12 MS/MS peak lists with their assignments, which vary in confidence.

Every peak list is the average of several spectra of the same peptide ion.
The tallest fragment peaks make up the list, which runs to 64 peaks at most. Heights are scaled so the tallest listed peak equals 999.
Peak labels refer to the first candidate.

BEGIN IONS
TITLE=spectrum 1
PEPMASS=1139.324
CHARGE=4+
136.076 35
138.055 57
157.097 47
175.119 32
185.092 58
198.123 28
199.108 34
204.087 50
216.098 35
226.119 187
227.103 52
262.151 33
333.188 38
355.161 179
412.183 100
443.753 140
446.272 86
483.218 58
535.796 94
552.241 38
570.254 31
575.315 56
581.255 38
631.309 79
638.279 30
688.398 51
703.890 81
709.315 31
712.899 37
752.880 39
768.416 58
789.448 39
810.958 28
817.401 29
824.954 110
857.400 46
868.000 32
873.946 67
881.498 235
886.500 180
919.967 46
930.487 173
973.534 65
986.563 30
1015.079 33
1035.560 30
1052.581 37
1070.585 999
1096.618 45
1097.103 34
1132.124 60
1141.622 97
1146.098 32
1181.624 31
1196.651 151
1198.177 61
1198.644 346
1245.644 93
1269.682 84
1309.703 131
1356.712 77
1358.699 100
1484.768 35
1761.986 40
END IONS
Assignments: immonium Y (136.076); internal GV (157.097); y1 (175.119); internal PS (185.092); internal PQ-CO (198.123); internal PT (199.108); internal GAS (216.098); internal PQ (226.119); internal EP (227.103); y2 (262.151); y3 (333.188); internal EPQ (355.161); internal PQEG (412.183); y8++ (443.753); y4 (446.272); internal PQEGA (483.218); y10++ (535.796); internal PQEGAS (570.254); y5 (575.315); internal PEPQE (581.255); internal PLGYAE (631.309); internal PEPQEG (638.279); y6 (688.398); b11-H3PO4++ (703.890); b11++ (752.880); b12-H3PO4++ (768.416); y7 (789.448); b12++ (817.401); b13-H3PO4++ (824.954); b13++ (873.946); b14-H3PO4++ (881.498); y8 (886.500); y19++ (919.967); b14++ (930.487); y9 (973.534); b16-H3PO4++ (986.563); b17-H3PO4++ (1015.079); b16++ (1035.560); y10 (1070.585); b18-H3PO4++ (1096.618); b18-H3PO4++ iso1 (1097.103); b19-H3PO4++ (1132.124); y11 (1141.622); y12-NH3 (1181.624); b20-H3PO4++ (1196.651); y12 (1198.644); b20++ (1245.644); y13 (1269.682); b22-H3PO4++ (1309.703); y14 (1356.712); y16 (1484.768); b14-H3PO4 (1761.986)
Peptide call: [iTRAQ4plex]-RGVHK[iTRAQ4plex]EGS[Phospho]LGDELLPLGYAEPEPQEGASAGAPSPTLELASR
Estimated probability: 0.99
Modifications: an iTRAQ 4-plex tag on the N-terminus, an iTRAQ 4-plex tag on K5 and phosphorylation on S8 | Formula: C189[13C]6H314N53[15N]2O68P | Cleavages seen: 22 of 40 | Protein: BTB/POZ domain-containing protein KCTD12 (Kctd12, Q6WVG3)

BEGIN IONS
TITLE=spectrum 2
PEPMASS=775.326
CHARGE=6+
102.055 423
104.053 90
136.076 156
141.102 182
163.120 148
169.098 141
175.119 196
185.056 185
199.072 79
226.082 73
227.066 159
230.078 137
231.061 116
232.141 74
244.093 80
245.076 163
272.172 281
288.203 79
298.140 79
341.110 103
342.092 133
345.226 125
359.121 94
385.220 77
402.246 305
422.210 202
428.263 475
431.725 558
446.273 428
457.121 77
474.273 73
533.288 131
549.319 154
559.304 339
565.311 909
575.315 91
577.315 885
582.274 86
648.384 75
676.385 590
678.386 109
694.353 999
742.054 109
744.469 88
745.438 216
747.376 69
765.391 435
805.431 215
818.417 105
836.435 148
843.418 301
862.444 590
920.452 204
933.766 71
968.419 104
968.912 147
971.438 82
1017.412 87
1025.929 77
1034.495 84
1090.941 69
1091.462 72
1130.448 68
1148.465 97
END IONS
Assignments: immonium E (102.055); immonium M (104.053); immonium Y (136.076); internal PA-CO (141.102); internal PA (169.098); y1 (175.119); internal NE-H2O (226.082); internal ED-H2O (227.066); internal DN (230.078); internal DD (231.061); b1 (232.141); internal NE (244.093); internal ED (245.076); y2 (288.203); internal PAE (298.140); internal EDN-H2O (341.110); b2 (345.226); internal EDN (359.121); y3-NH3 (385.220); y3 (402.246); b3-H2O (428.263); y7++ (431.725); b3 (446.273); a4 (549.319); b4-H2O (559.304); y4 (565.311); b4 (577.315); a5 (648.384); b5 (676.385); y5 (694.353); y6-H2O (747.376); y6 (765.391); b6 (805.431); y7 (862.444); b7 (920.452); b8 (1034.495)
Peptide call: [iTRAQ4plex]-SLTMVEDNEDDDEDGEELLHHHRGSHC[Carbamidomethyl]SGS[Phospho]GDPAEYNLR
Estimated probability: 0.40
Alternatives: [iTRAQ4plex]-SLTMVEDNEDDDEDGEELLHHHRGSHC[Carbamidomethyl]S[Phospho]GSGDPAEYNLR 0.35; [iTRAQ4plex]-SLTMVEDNEDDDEDGEELLHHHRGS[Phospho]HC[Carbamidomethyl]SGSGDPAEYNLR 0.15
The fragments leave the site open.
Protein: Prelamin-A/C (Lmna, P48678)

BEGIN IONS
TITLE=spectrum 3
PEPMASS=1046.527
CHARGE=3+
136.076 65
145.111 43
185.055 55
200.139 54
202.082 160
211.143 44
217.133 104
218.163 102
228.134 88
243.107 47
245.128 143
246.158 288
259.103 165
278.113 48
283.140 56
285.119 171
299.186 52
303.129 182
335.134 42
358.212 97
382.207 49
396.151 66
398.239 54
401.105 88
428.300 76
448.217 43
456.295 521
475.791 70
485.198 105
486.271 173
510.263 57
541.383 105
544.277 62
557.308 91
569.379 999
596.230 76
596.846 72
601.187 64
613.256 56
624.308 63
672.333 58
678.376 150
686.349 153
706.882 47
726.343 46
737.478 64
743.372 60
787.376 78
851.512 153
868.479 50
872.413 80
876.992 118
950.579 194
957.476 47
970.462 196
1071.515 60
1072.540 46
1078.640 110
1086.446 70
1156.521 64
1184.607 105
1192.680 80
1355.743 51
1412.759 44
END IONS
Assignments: immonium Y (136.076); intact tag (145.111); internal VQ-CO (200.139); y2-H3PO4 (202.082); internal PI (211.143); internal PF-CO (217.133); a1 (218.163); internal VQ (228.134); internal QN (243.107); internal PF (245.128); b1 (246.158); internal NY (278.113); internal PAN (283.140); y3-H3PO4 (303.129); internal NYG (335.134); internal PFL (358.212); internal PANV (382.207); internal GLNI (398.239); y3 (401.105); a3 (428.300); internal NYGL (448.217); b3 (456.295); internal PFLQ (486.271); internal PANVQ (510.263); a4 (541.383); internal PFLQA (557.308); b4 (569.379); y5 (601.187); internal PANVQN (624.308); internal PFLQAE (686.349); b7 (851.512); b8 (950.579); b9 (1078.640); y9 (1086.446); b10 (1192.680); b11 (1355.743); b12 (1412.759)
Peptide call: [iTRAQ4plex]-TPILPANVQNYGLNIIGEPFLQAETS[Phospho]N
Estimated probability: 0.95
Modifications: an iTRAQ 4-plex tag on the N-terminus and phosphorylation on S26 | Formula: C135[13C]3H218N34[15N]O46P | Cleavages seen: 12 of 26 | Protein: Nuclear factor 1 B-type (Nfib, P97863)

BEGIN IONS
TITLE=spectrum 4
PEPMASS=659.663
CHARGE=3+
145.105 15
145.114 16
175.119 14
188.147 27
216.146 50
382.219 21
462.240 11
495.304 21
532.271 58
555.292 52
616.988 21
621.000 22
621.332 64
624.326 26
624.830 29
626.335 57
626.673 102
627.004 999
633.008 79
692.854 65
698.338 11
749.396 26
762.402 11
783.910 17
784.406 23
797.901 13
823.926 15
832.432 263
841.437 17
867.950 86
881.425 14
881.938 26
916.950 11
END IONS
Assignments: y1 (175.119); b1 (216.146); b3-H3PO4 (382.219); internal FLSN (462.240); b4-H3PO4 (495.304); prec-H3PO4+++ (627.004); y12++ (692.854); y13++ (749.396); y14-H3PO4++ (783.910); y14-H3PO4++ iso1 (784.406); y15-H3PO4++ (832.432); y15++ (881.425); y15++ iso1 (881.938)
Peptide call: [iTRAQ4plex]-APS[Phospho]LAAFLSNPQAFYR
Estimated probability: 0.50
Alternatives: [iTRAQ4plex]-APSLAAFLS[Phospho]NPQAFYR 0.35
The fragments leave the site open.

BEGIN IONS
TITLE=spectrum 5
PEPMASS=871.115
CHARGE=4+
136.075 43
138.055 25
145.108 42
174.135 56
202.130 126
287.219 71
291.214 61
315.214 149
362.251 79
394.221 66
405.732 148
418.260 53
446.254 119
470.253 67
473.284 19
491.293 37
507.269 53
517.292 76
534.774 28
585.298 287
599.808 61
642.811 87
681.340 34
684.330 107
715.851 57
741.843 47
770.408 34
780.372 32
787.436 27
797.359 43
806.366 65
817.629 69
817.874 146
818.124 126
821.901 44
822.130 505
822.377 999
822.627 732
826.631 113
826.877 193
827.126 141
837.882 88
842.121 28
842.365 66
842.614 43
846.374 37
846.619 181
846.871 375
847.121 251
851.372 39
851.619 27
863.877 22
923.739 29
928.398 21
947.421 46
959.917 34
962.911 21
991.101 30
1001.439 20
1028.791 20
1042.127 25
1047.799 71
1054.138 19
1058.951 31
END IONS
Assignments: immonium Y (136.075); intact tag (145.108); a1 (174.135); b1 (202.130); a2 (287.219); y1 (291.214); b2 (315.214); y2 (362.251); b7++ (394.221); y5++ (405.732); a3 (418.260); b3 (446.254); y6++ (470.253); y3-H2O (473.284); y3 (491.293); b9++ (507.269); b4 (517.292); y7++ (534.774); y8++ (585.298); b11++ (599.808); y9++ (642.811); b12++ (681.340); y10-H3PO4++ (684.330); b13-H3PO4++ (715.851); y11-H3PO4++ (741.843); b7-NH3 (770.408); b14-H3PO4++ (780.372); b7 (787.436); y12-H3PO4++ (806.366); b15-H3PO4++ (837.882); prec-H3PO4++++ (846.619); prec-H3PO4++++ iso1 (846.871); prec-H3PO4++++ iso2 (847.121); y13-H3PO4++ (863.877); y14-H3PO4++ (928.398); b17-H3PO4++ (959.917)
Peptide call: [iTRAQ4plex]-GLMAGGRPEGQYS[Phospho]EDEDT[Phospho]DTEEYREAK[iTRAQ4plex]
Estimated probability: 0.95
Modifications: an iTRAQ 4-plex tag on the N-terminus, phosphorylation on S13, phosphorylation on T18 and an iTRAQ 4-plex tag on K27 | Formula: C132[13C]6H215N37[15N]2O60P2S | Cleavages seen: 16 of 26 | Protein: Chaperone Ric-8A (Ric8a, Q3TIR3)

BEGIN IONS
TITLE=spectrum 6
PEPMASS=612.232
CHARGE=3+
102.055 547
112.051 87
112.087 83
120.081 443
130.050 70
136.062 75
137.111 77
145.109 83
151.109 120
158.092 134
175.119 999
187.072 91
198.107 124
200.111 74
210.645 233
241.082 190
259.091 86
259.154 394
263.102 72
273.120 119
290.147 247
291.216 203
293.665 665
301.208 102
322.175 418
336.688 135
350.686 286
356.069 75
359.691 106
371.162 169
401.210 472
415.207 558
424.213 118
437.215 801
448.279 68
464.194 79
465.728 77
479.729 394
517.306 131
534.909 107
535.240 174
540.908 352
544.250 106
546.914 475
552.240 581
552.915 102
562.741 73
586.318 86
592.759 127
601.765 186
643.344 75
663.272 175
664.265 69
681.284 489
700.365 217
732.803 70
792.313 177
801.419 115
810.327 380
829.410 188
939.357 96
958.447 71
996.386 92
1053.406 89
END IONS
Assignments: immonium E (102.055); immonium R-NH3 (112.087); immonium F (120.081); intact tag (145.109); b1++ (151.109); y1-NH3 (158.092); y1 (175.119); internal GE (187.072); internal EE-H2O (241.082); internal EE (259.091); b3-H3PO4++ (259.154); internal DF (263.102); y2-NH3 (273.120); y2 (290.147); b1 (301.208); b5-H3PO4++ (371.162); y3 (437.215); b2 (448.279); b7-H3PO4++ (464.194); b3-H3PO4 (517.306); y4 (552.240); y5-H2O (663.272); y5-NH3 (664.265); y5 (681.284); y6-H2O (792.313); y6 (810.327); y7 (939.357); y8 (996.386); y9 (1053.406)
Peptide call: [iTRAQ4plex]-RFS[Phospho]S[Phospho]GGEEEDFDR
Estimated probability: 0.99
Modifications: an iTRAQ 4-plex tag on the N-terminus, phosphorylation on S3 and phosphorylation on S4 | Formula: C67[13C]3H105N20[15N]O33P2 | Cleavages seen: 11 of 12 | Protein: Actin-binding LIM protein 3 (Ablim3, Q69ZX8)

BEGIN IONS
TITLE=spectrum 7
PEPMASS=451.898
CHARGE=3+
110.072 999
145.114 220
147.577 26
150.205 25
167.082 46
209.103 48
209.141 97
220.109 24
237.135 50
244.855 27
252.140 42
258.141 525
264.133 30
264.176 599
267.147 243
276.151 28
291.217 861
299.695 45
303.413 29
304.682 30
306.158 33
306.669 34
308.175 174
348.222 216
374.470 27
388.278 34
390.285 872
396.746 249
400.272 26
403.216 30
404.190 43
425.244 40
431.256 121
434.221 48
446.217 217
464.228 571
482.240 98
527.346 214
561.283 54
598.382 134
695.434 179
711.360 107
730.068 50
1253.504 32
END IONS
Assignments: immonium H (110.072); internal AH (209.103); internal HV-CO (209.141); internal HV (237.135); y3++ (264.176); y1 (291.217); y4++ (299.695); internal PAH (306.158); b1 (308.175); y5++ (348.222); y2 (390.285); y6++ (396.746); internal PPAH (403.216); y7-H3PO4++ (431.256); b3-H3PO4 (464.228); y3 (527.346); b4-H3PO4 (561.283); y4 (598.382); y5 (695.434)
Peptide call: [iTRAQ4plex]-YSS[Phospho]PPAHVK[iTRAQ4plex]
Estimated probability: 0.95
Modifications: an iTRAQ 4-plex tag on the N-terminus, phosphorylation on S3 and an iTRAQ 4-plex tag on K9 | Formula: C53[13C]6H93N14[15N]2O18P | Cleavages seen: 7 of 8 | Protein: Titin (Ttn, A2ASS6)

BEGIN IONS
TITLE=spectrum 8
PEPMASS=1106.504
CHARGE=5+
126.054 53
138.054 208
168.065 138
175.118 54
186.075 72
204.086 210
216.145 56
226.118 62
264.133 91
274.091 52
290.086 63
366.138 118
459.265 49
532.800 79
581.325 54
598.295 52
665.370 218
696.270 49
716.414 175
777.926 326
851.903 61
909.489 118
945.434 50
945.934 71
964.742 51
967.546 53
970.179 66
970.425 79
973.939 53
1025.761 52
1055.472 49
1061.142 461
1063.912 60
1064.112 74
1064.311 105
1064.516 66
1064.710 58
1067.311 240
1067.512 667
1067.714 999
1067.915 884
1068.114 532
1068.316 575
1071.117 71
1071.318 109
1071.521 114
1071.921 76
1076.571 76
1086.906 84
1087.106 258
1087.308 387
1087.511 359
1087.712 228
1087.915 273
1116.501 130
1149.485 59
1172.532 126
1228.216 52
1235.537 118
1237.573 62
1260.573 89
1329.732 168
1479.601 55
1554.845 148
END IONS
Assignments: y1 (175.118); b1 (216.145); b4 (459.265); b10++ (532.800); b11++ (581.325); b13++ (665.370); b6 (716.414); b15++ (777.926); b18-H3PO4++ (909.489); b9 (967.546); y28+++ (1061.142); prec-H3PO4^5 (1086.906); prec-H3PO4^5 iso1 (1087.106); prec-H3PO4^5 iso2 (1087.308); prec-H3PO4^5 iso3 (1087.511); y11 (1235.537); b13 (1329.732); y13 (1479.601); b15 (1554.845)
Peptide call: [iTRAQ4plex]-AATATRPPGPPPAPQPPS[Phospho]PAPS[Phospho]PPPRPALAREDEEEDEDEPTETETSGER
Estimated probability: 0.75

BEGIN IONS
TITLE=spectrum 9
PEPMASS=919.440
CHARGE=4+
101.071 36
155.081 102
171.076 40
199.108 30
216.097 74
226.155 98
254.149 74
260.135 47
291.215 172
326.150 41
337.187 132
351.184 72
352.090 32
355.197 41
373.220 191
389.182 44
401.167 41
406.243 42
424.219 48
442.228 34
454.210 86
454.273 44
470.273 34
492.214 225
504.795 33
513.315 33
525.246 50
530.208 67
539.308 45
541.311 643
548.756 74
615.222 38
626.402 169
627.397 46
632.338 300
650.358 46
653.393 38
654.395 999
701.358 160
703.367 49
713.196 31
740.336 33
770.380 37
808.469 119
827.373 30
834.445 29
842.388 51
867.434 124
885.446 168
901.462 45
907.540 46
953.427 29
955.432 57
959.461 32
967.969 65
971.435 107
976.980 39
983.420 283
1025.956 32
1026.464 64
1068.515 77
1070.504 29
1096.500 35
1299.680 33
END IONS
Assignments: immonium Q (101.071); internal PG (155.081); internal PT (199.108); internal SQ (216.097); internal PGV (254.149); b1 (260.135); y1 (291.215); internal PPM (326.150); y5-H3PO4++ (351.184); internal PSS[Phospho] (352.090); internal PGVT (355.197); b2 (373.220); internal PTSD (401.167); y2 (406.243); internal PGVTS (442.228); internal PPMQ (454.210); b3 (470.273); y7++ (492.214); a4 (513.315); internal PPMQA (525.246); internal PTSDE (530.208); b4 (541.311); y8++ (548.756); a5 (626.402); a5 iso1 (627.397); y4 (632.338); b5 (654.395); y5-H3PO4 (701.358); b7 (808.469); y7-H3PO4 (885.446); b8 (907.540); y17-H3PO4++ (976.980); y7 (983.420); y8 (1096.500)
Peptide call: [iTRAQ4plex]-DLPAIPGVTSPTSDEPPMQASQSQLPSS[Phospho]PEDK[iTRAQ4plex]
Estimated probability: 0.90
Modifications: an iTRAQ 4-plex tag on the N-terminus, phosphorylation on S28 and an iTRAQ 4-plex tag on K32 | Formula: C148[13C]6H249N38[15N]2O59PS | Cleavages seen: 12 of 31 | Protein: Eukaryotic translation initiation factor 4E-binding protein 1 (Eif4ebp1, Q60876)

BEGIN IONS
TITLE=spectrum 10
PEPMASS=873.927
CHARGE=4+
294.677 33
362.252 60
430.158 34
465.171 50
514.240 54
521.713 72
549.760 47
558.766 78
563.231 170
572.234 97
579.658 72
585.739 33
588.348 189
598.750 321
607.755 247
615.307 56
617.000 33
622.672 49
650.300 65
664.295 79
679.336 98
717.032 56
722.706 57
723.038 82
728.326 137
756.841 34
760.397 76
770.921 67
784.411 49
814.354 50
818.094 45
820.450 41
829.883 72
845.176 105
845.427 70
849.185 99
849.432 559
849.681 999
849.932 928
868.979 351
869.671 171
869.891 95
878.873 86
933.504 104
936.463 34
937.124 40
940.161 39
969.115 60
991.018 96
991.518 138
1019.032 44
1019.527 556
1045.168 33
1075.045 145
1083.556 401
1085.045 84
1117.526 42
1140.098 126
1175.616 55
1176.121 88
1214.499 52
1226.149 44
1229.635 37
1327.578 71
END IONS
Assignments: y4++ (294.677); y2 (362.252); internal QGDE (430.158); b6++ (465.171); b7++ (521.713); b9-H3PO4++ (558.766); b8-H2O++ (563.231); b8++ (572.234); y14+++ (579.658); y4 (588.348); b9-H2O++ (598.750); b9++ (607.755); b10-H3PO4++ (615.307); y15+++ (622.672); b10++ (664.295); b11-H3PO4++ (679.336); y18+++ (722.706); y18+++ iso1 (723.038); b11++ (728.326); b12++ (756.841); y19+++ (760.397); y12++ (770.921); b13++ (814.354); y13++ (820.450); b14-H3PO4++ (829.883); prec-H3PO4++++ (849.432); prec-H3PO4++++ iso1 (849.681); prec-H3PO4++++ iso2 (849.932); y14++ (868.979); prec-NH3++++ (869.671); b14++ (878.873); y15++ (933.504); b24+++ (969.115); y16++ (991.018); y16++ iso1 (991.518); y17++ (1019.527); y18-NH3++ (1075.045); y18++ (1083.556); y19++ (1140.098); y20++ (1175.616); y20++ iso1 (1176.121); b9 (1214.499); y21++ (1226.149); b10 (1327.578)
Peptide call: [iTRAQ4plex]-SFS[Phospho]MHDLTAIQGDEPVGHRPYQTLPEAK[iTRAQ4plex]
Estimated probability: 0.65
Alternatives: [iTRAQ4plex]-S[Phospho]FSMHDLTAIQGDEPVGHRPYQTLPEAK[iTRAQ4plex] 0.25
The fragments leave the site open.
Protein: Receptor expression-enhancing protein 3 (Reep3, Q99KK1)

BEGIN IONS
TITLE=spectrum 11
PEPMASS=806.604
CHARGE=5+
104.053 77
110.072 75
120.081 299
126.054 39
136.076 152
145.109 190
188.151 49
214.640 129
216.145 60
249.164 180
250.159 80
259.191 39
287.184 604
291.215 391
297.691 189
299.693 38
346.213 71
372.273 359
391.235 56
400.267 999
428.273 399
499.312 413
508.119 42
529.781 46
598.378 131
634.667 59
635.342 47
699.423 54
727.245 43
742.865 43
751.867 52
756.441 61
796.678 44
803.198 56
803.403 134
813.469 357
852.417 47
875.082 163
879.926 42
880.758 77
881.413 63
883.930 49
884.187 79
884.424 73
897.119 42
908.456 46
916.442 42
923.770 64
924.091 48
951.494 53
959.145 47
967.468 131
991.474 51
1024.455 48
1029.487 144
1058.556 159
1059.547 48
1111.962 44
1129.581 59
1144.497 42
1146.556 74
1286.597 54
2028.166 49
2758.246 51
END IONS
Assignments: immonium M (104.053); immonium H (110.072); immonium F (120.081); immonium Y (136.076); intact tag (145.109); a1 (188.151); y2++ (214.640); b1 (216.145); y3++ (250.159); a2 (259.191); b2 (287.184); y1 (291.215); y4++ (299.693); a3 (372.273); internal PPPV (391.235); b3 (400.267); y2 (428.273); y3 (499.312); y9++ (529.781); y4 (598.378); y5 (699.423); y6 (756.441); prec-NH3^5 (803.198); prec-NH3^5 iso1 (803.403); y7 (813.469); b23+++ (880.758); b16-H3PO4++ (951.494); b25+++ (967.468); b16-H2O++ (991.474); y9 (1058.556); y9 iso1 (1059.547); y10 (1129.581)
Peptide call: [iTRAQ4plex]-AAIPPPVYEEPDRPRS[Phospho]PTGPSNSFLANMGGTVAHK[iTRAQ4plex]
Estimated probability: 0.60
Alternatives: [iTRAQ4plex]-AAIPPPVYEEPDRPRSPTGPSNS[Phospho]FLANMGGTVAHK[iTRAQ4plex] 0.15; [iTRAQ4plex]-AAIPPPVYEEPDRPRSPTGPS[Phospho]NSFLANMGGTVAHK[iTRAQ4plex] 0.10
The fragments leave the site open.
Protein: Splicing factor 45 (Rbm17, Q8JZX4)

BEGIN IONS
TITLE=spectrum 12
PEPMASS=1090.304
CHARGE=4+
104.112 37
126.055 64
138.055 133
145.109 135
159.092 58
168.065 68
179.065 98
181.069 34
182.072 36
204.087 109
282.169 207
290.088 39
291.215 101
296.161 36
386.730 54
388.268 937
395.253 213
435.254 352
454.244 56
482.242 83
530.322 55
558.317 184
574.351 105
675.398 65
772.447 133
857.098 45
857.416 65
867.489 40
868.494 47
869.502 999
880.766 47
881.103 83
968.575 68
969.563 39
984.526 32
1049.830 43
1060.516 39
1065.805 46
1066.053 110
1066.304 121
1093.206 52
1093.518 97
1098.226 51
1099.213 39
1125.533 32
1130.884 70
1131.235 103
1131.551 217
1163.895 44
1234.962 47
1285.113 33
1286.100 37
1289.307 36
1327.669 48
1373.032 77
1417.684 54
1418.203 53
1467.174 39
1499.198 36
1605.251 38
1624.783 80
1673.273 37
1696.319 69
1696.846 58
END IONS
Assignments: intact tag (145.109); immonium W (159.092); b1 (282.169); y1 (291.215); internal PPT (296.161); y5++ (386.730); y2 (388.268); b2 (395.253); y6++ (435.254); internal PPTW (482.242); a3 (530.322); b3 (558.317); y3 (574.351); y4 (675.398); y5 (772.447); y6 (869.502); y7 (968.575); y7 iso1 (969.563); b7 (984.526); prec-H3PO4++++ (1065.805); prec-H3PO4++++ iso1 (1066.053); prec-H3PO4++++ iso2 (1066.304); b26+++ (1093.206); b27+++ (1130.884); b27+++ iso1 (1131.235); b27+++ iso2 (1131.551); b28+++ (1163.895); b20-H3PO4++ (1285.113); y21-NH3++ (1327.669)
Peptide call: [iTRAQ4plex]-HIYPTVEFLGPC[Carbamidomethyl]EQEERRNS[Phospho]APESILLVPPTWPK[iTRAQ4plex]
Estimated probability: 0.55
Alternatives: [iTRAQ4plex]-HIYPTVEFLGPC[Carbamidomethyl]EQEERRNSAPES[Phospho]ILLVPPTWPK[iTRAQ4plex] 0.30; [iTRAQ4plex]-HIYPT[Phospho]VEFLGPC[Carbamidomethyl]EQEERRNSAPESILLVPPTWPK[iTRAQ4plex] 0.05
The fragments leave the site open.
Protein: Nuclear factor of activated T-cells, cytoplasmic 2 (Nfatc2, Q60591)

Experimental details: organism=Mus musculus. Precursors were fragmented using HCD.